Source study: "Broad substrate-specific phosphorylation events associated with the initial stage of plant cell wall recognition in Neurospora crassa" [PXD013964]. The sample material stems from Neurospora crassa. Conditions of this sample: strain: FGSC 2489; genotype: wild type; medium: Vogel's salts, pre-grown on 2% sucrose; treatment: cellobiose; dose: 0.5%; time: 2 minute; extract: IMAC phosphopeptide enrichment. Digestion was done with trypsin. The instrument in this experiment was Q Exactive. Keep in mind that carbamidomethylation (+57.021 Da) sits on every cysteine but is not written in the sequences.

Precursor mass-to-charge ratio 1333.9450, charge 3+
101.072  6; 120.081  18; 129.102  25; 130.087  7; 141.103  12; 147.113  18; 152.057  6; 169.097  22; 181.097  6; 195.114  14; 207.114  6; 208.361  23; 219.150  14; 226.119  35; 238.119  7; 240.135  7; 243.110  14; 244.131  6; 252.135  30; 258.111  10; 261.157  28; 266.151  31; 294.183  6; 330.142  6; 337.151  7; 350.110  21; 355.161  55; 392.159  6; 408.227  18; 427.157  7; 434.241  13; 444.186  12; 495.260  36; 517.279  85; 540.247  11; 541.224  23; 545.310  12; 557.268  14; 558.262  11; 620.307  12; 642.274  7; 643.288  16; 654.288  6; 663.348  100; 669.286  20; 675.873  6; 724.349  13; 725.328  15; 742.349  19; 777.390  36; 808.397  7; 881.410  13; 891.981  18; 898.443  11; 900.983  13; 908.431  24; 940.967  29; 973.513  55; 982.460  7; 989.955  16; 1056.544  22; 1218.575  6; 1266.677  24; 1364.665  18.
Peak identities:
147.11	y1 +K
261.16	y2 +N
408.23	y3 +F
495.26	y4 +S
663.35	y6 +PA
777.39	y7 +N
973.51	y9 +PV
1364.67	y12 +PIT[Phospho]
989.96	y18^2
330.14	b3 +SNQ
444.19	b4 +N
557.27	b5 +L
742.35	b7 +NA
898.44	b9 +GV
129.10	y1-H2O
130.09	y1-NH3
244.13	y2-NH3
1056.54	y10-H3PO4
1266.68	y12-H3PO4
808.40	y15-H3PO4^2
940.97	y18-H3PO4^2
427.16	b4-NH3
540.25	b5-NH3
654.29	b6-NH3
725.33	b7-NH3
881.41	b9-NH3
982.46	b10-NH3
141.10	int(PA-CO)
169.10	int(PA)
195.11	int(PP)
226.12	int(QP)
240.14	int(PAA)
243.11	int(NQ)
258.11	int(QE)
266.15	int(PPA)
337.15	int(PQE-H2O)
350.11	int(PAT[Phospho])
355.16	int(PQE)
392.16	int(T[Phospho]PI)
434.24	int(PPAPA)
541.22	int(PAADAD)
620.31	int(PQEPPA)
101.07	immonium Q
120.08	immonium F
Match: SNQNLNAGVTPAADADQPQEPPAPAT[Phospho]PIT[Phospho]PVNPASFNK
Probability correct: 0.90
PTMs: phosphorylation on T26 and phosphorylation on T29 | Molecular formula: C166H261N47O64P2 | Theoretical neutral mass: 3998.8089 Da | Protein: SOM1 protein (NCU05791, V5IKI4) | Organism: Neurospora crassa | Order not shown by the fragments: S1-Q3, N6-A7, G8-V9, T10-E20, P21-T26, P27-T29, P30-V31, P33-A34